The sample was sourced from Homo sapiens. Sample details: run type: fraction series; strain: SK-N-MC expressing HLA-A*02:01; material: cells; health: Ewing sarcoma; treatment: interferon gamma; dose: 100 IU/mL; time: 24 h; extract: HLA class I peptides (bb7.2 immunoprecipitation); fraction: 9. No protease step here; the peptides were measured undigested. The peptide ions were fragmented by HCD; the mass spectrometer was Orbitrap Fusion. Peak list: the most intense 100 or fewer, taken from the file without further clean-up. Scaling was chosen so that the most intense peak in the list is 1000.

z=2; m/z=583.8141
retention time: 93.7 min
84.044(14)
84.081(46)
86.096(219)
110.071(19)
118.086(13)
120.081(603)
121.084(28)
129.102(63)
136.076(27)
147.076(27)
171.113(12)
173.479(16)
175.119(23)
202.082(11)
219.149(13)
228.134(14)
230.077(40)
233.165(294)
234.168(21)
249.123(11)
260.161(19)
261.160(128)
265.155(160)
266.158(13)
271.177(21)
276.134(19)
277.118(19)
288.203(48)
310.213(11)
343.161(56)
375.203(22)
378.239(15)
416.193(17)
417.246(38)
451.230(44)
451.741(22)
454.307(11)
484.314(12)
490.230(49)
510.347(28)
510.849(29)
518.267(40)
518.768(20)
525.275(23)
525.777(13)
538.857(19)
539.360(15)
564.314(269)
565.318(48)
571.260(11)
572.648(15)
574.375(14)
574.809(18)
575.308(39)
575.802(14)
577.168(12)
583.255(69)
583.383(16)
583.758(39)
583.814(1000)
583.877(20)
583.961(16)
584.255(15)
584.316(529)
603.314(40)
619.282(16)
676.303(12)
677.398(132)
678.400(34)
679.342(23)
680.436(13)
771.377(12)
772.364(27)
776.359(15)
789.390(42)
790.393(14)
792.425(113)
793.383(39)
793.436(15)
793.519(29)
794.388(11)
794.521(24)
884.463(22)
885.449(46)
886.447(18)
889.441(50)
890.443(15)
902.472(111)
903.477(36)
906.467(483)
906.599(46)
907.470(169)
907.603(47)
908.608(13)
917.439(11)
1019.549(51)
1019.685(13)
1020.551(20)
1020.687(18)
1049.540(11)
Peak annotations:
288.203 → y2
417.246 → y3
564.314 → y4
677.398 → y5
792.425 → y6
906.467 → y7
1019.549 → y8
261.160 → b2
375.203 → b3
490.230 → b4
603.314 → b5
518.267 → b8 2+
271.177 → y2-NH3
889.441 → y7-NH3
233.165 → a2
574.809 → p-H2O 2+
583.814 → p 2+
202.082 → ND-CO internal
228.134 → LN internal
230.077 → ND internal
249.123 → FE-CO internal
277.118 → FE internal
343.161 → LND internal
84.044 → E-H2O immonium
86.096 → L/I immonium
120.081 → F immonium
121.084 → F immonium M+1
234.168 → a2 M+1
518.768 → b8 2+ M+1
565.318 → y4 M+1
678.400 → y5 M+1
890.443 → y7-NH3 M+1
907.470 → y7 M+1
1020.551 → y8 M+1
Best match: FLNDIFERI, almost certain, 99%
Modifications: none
Formula: C55H83N13O15
Theoretical neutral mass: 1165.6132 Da
Share of listed intensity explained: 65%